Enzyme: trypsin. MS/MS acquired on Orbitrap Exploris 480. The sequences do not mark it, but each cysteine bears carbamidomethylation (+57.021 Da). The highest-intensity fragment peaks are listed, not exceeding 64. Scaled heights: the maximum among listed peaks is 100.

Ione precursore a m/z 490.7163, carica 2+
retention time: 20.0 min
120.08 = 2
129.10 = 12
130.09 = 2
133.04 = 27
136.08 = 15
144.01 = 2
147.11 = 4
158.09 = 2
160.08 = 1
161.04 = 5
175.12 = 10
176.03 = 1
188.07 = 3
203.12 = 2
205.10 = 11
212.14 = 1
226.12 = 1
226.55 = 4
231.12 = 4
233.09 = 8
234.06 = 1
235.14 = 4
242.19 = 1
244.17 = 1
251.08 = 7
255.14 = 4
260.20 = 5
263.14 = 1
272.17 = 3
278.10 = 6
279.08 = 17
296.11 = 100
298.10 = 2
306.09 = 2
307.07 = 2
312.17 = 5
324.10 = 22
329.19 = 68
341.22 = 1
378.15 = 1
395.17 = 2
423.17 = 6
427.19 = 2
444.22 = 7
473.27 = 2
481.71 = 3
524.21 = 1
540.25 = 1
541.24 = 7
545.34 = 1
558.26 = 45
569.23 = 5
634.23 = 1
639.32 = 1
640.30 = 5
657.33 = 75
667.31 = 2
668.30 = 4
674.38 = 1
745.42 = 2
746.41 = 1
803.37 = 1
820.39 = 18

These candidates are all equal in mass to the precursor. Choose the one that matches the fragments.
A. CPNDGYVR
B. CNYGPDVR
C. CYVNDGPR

C: CYVNDGPR. b and y ions with a match: 2 for A, 2 for B and 9 for C.

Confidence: secure, 99%
Identified fragments: {"296.11": "a2", "657.33": "y6", "329.19": "y3", "558.26": "y5", "133.04": "a1", "324.10": "b2", "820.39": "y7", "136.08": "Y immonium", "175.12": "y1", "444.22": "y4", "541.24": "y5-NH3", "423.17": "b3", "640.30": "y6-NH3", "312.17": "y3-NH3", "255.14": "y2-NH3", "235.14": "int. YV-CO", "272.17": "y2", "481.71": "parent-H2O++", "306.09": "b2-H2O", "427.19": "y4-NH3", "158.09": "y1-NH3", "395.17": "a3", "803.37": "y7-NH3", "263.14": "int. YV", "639.32": "y6-H2O", "540.25": "y5-H2O", "634.23": "b5-H2O"}